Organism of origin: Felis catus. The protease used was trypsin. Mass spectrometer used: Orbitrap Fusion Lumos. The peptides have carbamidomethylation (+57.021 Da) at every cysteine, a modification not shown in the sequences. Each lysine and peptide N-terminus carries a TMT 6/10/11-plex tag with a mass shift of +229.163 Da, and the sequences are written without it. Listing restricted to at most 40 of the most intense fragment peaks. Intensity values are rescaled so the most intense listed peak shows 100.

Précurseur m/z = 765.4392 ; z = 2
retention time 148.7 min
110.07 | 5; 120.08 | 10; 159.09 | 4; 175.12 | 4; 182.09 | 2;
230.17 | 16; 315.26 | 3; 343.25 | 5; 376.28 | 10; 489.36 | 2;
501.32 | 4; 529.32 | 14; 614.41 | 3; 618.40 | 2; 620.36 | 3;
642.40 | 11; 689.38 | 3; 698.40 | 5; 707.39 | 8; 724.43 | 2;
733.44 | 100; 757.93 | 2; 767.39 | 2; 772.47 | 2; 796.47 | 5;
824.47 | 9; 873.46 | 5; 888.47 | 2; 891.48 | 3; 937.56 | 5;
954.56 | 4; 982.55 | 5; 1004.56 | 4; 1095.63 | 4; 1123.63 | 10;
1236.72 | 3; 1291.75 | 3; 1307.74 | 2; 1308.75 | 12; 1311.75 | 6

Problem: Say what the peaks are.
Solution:
175.12 y1
888.47 y7
343.25 b1
529.32 b3
642.40 b4
796.47 b6
982.55 b7
1095.63 b8
824.47 y7-CH4SO
937.56 y8-CH4SO
1123.63 y10-CH4SO
315.26 a1
501.32 a3
614.41 a4
954.56 a7
733.44 precursor-CH4SO 2+
159.09 imm(W)
230.17 whole tag

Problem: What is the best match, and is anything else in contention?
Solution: LGELPGWILM[+15.9949]R
Match probability: 99%

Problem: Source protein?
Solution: ATP synthase F(0) complex subunit f, mitochondrial (ATP5MF, A0ABI7WET9), residues 65 to 75.

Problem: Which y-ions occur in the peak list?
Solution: y1 and y7.